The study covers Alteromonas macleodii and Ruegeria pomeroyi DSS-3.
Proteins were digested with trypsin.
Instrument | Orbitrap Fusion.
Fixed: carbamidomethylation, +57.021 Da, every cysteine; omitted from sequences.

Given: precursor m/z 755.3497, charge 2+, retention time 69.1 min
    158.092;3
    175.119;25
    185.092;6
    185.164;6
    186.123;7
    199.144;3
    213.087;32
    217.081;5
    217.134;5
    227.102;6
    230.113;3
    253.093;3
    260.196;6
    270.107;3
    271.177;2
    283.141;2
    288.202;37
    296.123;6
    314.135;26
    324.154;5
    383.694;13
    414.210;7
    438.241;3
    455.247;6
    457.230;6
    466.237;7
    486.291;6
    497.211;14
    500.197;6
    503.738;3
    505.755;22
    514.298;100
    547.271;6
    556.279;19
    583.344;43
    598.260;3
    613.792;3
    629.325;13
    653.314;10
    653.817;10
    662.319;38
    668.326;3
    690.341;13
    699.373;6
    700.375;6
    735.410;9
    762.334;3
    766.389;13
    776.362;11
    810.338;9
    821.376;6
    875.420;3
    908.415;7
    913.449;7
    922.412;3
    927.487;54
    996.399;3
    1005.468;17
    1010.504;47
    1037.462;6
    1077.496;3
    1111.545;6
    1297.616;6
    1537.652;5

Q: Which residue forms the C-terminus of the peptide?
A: R, that is, arginine.

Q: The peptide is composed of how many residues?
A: A total of 13 residues.

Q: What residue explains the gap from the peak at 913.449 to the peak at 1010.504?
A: Spacing 97.055 -> proline (P), residue mass 97.053.

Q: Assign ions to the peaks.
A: y1 +R (175.12); y2 +L (288.20); y4 +PE (514.30); y5 +D (629.33); y6 +H (766.39); y6 2+ (383.69); y7 +F (913.45); y7 2+ (457.23); y8 +P (1010.50); y8 2+ (505.76); y9 +T (1111.55); y9 2+ (556.28); y10 2+ +D (613.79); y11 2+ +P (662.32); b5 (500.20); b9 (996.40); y1-NH3 (158.09); y2-NH3 (271.18); y9-H2O 2+ (547.27); y11-H2O 2+ (653.31); int. DP-CO (185.09); int. DP (213.09); int. DT (217.08); int. PE (227.10); int. HD (253.09); int. PDT-H2O (296.12); int. PDT (314.14); int. PFHD (497.21); y11-H2O 2+ iso1 (653.82)

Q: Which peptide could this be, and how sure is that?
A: ADPDTPFHDPELR (99%)

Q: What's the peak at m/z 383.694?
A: Peak m/z 383.694 -> y6 2+: the last 6 residues (HDPELR), charge 2+.